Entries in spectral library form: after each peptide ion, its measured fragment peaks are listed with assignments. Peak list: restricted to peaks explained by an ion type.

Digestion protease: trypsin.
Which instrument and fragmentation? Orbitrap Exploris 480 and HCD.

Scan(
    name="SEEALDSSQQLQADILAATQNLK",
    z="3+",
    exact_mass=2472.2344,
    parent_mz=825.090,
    peakList=[(101.071, 45, "imm Q"), (102.055, 18, "imm E"), (129.103, 36, "y1-H2O"), (147.113, 19, "y1"), (189.088, 46, "a2"), (217.083, 45, "b2"), (346.126, 28, "b3"), (417.164, 51, "b4"), (530.247, 27, "b5"), (603.349, 41, "y5"), (645.276, 20, "b6"), (674.386, 76, "y6"), (745.423, 100, "y7"), (858.508, 74, "y8"), (1075.460, 21, "b10"), (1086.620, 30, "y10"), (1157.656, 39, "y11"), (1285.715, 24, "y12")]
)
Est. probability: 0.99